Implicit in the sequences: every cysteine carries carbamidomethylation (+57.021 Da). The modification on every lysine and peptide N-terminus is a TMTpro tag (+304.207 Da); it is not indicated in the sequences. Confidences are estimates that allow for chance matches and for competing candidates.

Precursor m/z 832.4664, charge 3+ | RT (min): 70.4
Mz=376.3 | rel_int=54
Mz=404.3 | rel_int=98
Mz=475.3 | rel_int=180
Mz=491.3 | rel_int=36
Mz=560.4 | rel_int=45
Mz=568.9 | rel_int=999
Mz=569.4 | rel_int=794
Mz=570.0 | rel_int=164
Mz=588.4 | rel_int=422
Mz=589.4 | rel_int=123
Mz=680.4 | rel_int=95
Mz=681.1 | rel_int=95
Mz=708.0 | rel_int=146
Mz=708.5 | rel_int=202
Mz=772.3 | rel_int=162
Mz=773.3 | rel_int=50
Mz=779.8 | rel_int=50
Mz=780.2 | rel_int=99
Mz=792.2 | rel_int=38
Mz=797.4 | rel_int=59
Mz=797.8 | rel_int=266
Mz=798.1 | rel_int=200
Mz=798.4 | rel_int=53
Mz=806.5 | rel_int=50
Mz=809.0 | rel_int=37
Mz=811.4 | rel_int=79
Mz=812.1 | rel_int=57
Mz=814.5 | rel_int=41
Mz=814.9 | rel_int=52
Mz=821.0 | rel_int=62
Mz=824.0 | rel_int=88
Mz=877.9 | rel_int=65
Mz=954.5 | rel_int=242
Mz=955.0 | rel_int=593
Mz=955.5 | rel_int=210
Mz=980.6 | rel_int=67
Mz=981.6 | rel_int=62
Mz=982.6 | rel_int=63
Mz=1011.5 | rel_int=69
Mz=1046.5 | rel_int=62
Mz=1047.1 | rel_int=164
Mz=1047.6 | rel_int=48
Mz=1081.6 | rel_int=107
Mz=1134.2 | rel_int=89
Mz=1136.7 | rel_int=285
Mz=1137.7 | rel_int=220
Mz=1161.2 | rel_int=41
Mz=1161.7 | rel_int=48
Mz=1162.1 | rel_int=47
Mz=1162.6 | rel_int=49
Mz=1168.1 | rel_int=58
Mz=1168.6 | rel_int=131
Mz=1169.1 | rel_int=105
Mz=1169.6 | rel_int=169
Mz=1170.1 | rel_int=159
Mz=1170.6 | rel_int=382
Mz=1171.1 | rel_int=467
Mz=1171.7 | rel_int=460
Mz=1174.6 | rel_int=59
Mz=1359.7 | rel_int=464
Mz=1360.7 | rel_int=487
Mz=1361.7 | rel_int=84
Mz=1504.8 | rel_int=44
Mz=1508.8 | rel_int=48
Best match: VAIPGHSDYDPYGVLKR
Certainty: 99%
Close rivals: none
Modifications: only the fixed ones | Molecular formula: C102[13C]14H181N25[15N]4O31 | Monoisotopic mass: 2494.3829 Da | Precursor mass error: -2.2 ppm | Bond coverage: 7 of 16 | Protein match: Oligopeptide ABC transporter, periplasmic oligopeptide-binding protein OppA (KY5_5630, A0A291QGG7) | Termini: one end was not made by the enzyme
What each peak is:
568.9: y7++
955.0: y14++
1360.7: b10+ isotope
1359.7: b10+
588.4: b3+
1136.7: y7+
1137.7: y7+ isotope
475.3: b2+
1047.1: y16++
708.0: y9++
589.4: b3+ isotope
1081.6: b8+
404.3: b1+
680.4: b10++
376.3: a1+
560.4: a3+
1161.2: b16++
809.0: y11++

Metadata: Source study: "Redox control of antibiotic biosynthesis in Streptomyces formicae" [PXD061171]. Source species: Streptomyces formicae. The sample: material: whole-cell biomass; medium: SFM agar; time: 5 days growth. Peptides were generated by digestion with trypsin. Instrument and fragmentation method: Orbitrap Eclipse, CID. Fragment m/z values are accurate only to about 0.5.